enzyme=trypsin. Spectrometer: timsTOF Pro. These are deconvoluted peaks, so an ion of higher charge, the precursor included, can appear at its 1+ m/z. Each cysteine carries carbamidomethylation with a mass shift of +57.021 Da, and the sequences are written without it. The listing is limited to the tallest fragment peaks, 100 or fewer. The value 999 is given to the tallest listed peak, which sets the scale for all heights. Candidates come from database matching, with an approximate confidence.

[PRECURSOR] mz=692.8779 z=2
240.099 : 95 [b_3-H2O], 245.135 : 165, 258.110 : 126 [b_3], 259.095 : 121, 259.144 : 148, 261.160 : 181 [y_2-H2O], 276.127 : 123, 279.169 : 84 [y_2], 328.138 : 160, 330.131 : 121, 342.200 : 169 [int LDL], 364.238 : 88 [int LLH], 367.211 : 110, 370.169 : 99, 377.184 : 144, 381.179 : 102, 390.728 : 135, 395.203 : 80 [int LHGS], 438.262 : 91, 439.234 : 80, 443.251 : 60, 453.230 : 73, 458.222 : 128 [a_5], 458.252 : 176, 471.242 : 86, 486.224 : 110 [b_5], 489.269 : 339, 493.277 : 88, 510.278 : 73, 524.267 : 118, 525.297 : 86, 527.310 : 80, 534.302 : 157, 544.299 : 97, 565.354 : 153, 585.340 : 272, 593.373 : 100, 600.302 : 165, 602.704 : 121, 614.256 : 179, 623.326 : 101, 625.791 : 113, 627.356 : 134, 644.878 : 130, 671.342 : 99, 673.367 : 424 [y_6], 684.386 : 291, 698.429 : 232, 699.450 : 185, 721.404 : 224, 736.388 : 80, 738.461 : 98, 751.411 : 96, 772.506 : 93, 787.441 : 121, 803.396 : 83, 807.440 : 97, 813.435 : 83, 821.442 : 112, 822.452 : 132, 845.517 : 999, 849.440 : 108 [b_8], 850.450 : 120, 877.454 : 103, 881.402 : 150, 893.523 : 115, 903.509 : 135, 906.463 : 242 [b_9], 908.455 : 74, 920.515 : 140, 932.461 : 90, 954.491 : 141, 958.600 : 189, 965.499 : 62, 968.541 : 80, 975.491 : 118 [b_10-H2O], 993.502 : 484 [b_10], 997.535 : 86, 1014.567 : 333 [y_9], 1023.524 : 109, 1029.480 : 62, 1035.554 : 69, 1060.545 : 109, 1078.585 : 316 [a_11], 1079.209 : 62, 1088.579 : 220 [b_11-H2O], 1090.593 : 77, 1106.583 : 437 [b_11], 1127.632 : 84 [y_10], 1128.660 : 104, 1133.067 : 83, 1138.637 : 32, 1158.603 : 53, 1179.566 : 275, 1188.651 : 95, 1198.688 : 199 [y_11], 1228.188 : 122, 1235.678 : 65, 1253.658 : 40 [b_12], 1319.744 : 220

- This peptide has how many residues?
  Peptide length = 13 residues.

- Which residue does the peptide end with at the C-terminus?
  L/I, leucine or isoleucine.

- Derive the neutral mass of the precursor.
  1383.741 Da, obtained as 2 × (m/z − 1.00728).

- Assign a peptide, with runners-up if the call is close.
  {"GEALDLLHGSLFL": "99%"}

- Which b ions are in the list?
  b3, b5, b8, b9, b10, b11 and b12.

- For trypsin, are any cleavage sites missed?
  No missed cleavages.

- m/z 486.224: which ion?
  The peak at m/z 486.224 is assigned to b_5, which represents the first 5 residues (GEALD), charge 1+.